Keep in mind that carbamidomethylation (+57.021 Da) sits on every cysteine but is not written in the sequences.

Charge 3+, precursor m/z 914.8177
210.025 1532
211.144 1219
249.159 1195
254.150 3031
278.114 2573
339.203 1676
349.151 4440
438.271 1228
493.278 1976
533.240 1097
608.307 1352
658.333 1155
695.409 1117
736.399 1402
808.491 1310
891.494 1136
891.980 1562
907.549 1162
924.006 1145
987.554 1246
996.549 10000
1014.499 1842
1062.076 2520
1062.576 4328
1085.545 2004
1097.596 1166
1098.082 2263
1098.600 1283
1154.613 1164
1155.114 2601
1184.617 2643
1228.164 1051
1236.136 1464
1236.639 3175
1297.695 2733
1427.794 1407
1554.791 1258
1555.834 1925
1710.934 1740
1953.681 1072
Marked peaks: y4 493.278 | y5 +D 608.307 | y6 +K 736.399 | y8 +FM 1014.499 | y9 +A 1085.545 | y10 +V 1184.617 | y11 +L 1297.695 | y15 1710.934 | y16(2+) +A 891.494 | y18(2+) +PL 996.549 | y19(2+) +M 1062.076 | y20(2+) +A 1097.596 | y21(2+) +N 1154.613 | y22(2+) +Y 1236.136 | y18-H2O(2+) 987.554 | b3-H2O 254.150 | int PL 211.144 | int YN 278.114 | int PLAG 339.203 | int YNA 349.151 | int PLAGV 438.271 | y19(2+) M+1 1062.576 | y21(2+) M+1 1155.114 | y22(2+) M+1 1236.639
Top candidate: ASIYNAMPLAGVEKLVAFMKDFQAK
ID confidence: very strong
PTMs: none
Molecular formula: C126H200N30O34S2
Theoretical neutral mass: 2741.4285 Da
Mass error: +1.0 ppm
Share of listed intensity explained: 73%
Bond coverage: 14 of 24
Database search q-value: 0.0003
Residues the ladder does not order: A1-I3, P8-L9, G11-K14, F18-M19, F22-K25

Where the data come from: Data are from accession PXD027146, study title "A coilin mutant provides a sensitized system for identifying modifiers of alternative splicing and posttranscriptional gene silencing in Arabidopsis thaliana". Sample species: Arabidopsis thaliana. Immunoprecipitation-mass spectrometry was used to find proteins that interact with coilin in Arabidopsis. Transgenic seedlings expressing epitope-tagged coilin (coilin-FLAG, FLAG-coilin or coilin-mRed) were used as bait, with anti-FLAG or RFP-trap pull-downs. Experimental condition: strain: Col-0; material: seedlings; time: 2 weeks old. The digest was prepared with trypsin. The instrument was Q Exactive, and the fragmentation method was HCD.